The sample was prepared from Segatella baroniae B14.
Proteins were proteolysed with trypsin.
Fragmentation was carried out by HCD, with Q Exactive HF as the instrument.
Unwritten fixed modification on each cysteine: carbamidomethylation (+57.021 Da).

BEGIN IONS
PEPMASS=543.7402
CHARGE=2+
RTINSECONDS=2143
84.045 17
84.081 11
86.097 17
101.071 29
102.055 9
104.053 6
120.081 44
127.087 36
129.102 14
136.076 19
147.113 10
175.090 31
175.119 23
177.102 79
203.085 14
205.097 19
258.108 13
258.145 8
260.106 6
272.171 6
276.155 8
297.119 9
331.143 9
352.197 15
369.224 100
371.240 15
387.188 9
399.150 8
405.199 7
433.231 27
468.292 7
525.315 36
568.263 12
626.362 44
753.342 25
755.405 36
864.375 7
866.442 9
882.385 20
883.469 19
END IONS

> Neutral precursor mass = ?
Using (m/z − 1.00728) × 2, the mass is 1085.466 Da.

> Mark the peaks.
ion	m/z
y(1) +K	147.113
y(2) +E	276.155
y(3) +E	405.199
y(4) +Y	568.263
y(6) +GQ	753.342
y(7) +E	882.385
b(2) +GF	205.097
y(1)-18	129.102
y(2)-18	258.145
y(3)-18	387.188
y(7)-18	864.375
a(2)	177.102
immonium E-18	84.045
immonium K-17	84.081
immonium Q	101.071
immonium E	102.055
immonium F	120.081
immonium Y	136.076

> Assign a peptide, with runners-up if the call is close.
GFEGQYEEK
ID confidence: 0.99
Probable co-eluting peptide: AMQETGVPPR/2 at m/z 543.27, with y(1) 175.119, b(2) 203.085, y(2) 272.171, b(3) 331.143, y(3) 369.224, y(4) 468.292, y(5) 525.315, y(6) 626.362, y(7) 755.405, y(8) 883.469